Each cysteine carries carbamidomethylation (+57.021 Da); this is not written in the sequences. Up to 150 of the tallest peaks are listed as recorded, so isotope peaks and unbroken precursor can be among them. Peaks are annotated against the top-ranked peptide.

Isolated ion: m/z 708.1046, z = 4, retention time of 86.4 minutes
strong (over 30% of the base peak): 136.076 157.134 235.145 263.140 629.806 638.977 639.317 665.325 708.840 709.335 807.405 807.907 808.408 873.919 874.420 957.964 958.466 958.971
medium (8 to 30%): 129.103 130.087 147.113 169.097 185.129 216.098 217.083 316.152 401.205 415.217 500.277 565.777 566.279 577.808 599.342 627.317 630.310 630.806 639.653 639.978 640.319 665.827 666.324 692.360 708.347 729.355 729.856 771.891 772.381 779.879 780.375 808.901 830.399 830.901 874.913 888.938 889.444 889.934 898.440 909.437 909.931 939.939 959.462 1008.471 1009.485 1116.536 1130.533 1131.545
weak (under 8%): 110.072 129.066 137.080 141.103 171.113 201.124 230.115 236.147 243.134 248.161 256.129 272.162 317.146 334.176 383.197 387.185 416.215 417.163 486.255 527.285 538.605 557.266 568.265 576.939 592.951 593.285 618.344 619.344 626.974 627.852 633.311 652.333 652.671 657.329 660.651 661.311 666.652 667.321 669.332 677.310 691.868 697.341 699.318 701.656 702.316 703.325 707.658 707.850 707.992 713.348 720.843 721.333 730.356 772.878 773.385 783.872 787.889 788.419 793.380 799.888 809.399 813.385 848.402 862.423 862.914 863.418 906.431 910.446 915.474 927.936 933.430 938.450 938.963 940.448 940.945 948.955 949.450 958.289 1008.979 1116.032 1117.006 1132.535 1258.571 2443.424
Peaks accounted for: y1+ at 147.113; y10++ at 565.777; y12++ at 629.806; y13++ at 665.325; y14++ at 729.355; y15++ at 779.879; y16++ at 830.399; y17++ at 873.919; y18++ at 909.437; y19++ at 957.964; y19+++ at 638.977; y22++ at 1116.032; y25++++ at 640.319; b2+ at 185.129; b3+ at 272.162; b4+ at 401.205; b5+ at 500.277; b6+ at 599.342; b9+ at 915.474; y1-H2O+ at 129.103; y1-NH3+ at 130.087; y4-H2O++ at 230.115; y10-NH3++ at 557.266; y14-NH3++ at 720.843; y19-H2O++ at 948.955; b4-H2O+ at 383.197; a2+ at 157.134; internal-AG at 129.066; internal-PA-CO at 141.103; internal-PA at 169.097; internal-IS at 201.124; internal-SQ at 216.098; internal-SE at 217.083; internal-PAS at 256.129; internal-SEV at 316.152; internal-SQT at 317.146; internal-SEVV at 415.217; internal-VSQT at 416.215; y10++ 13C at 566.279; y12++ 13C at 630.310; y12++ 13C2 at 630.806; y19+++ 13C at 639.317; y19+++ 13C2 at 639.653; y13++ 13C at 665.827; y13++ 13C2 at 666.324; y14++ 13C at 729.856; y14++ 13C2 at 730.356; y15++ 13C at 780.375; y16++ 13C at 830.901; y17++ 13C at 874.420; y19-H2O++ 13C at 949.450; y19++ 13C at 958.466; y19++ 13C2 at 958.971
Peptide candidates:
#1 AISEVVSQTPASTTQAGAPPRDTSQSDK (prob. 0.99)
Elemental formula: C116H193N35O47; Precursor error: +3.7 ppm; Intensity explained: 50%; Bonds covered: 15 of 27; Source protein: Calpastatin (CAST, P20810); Protein positions: 538-565; Protein's organism: Homo sapiens; Precursor neutral mass: 2828.389 Da; Residues the ladder does not order: A1-I2, S7-T9, G17-A18, P19-D27

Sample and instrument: Sample from Homo sapiens. Recorded for this sample: material: colorectal tissue, microdissected cells (FFPE); clinical group: adenoma. Fragmentation type: HCD.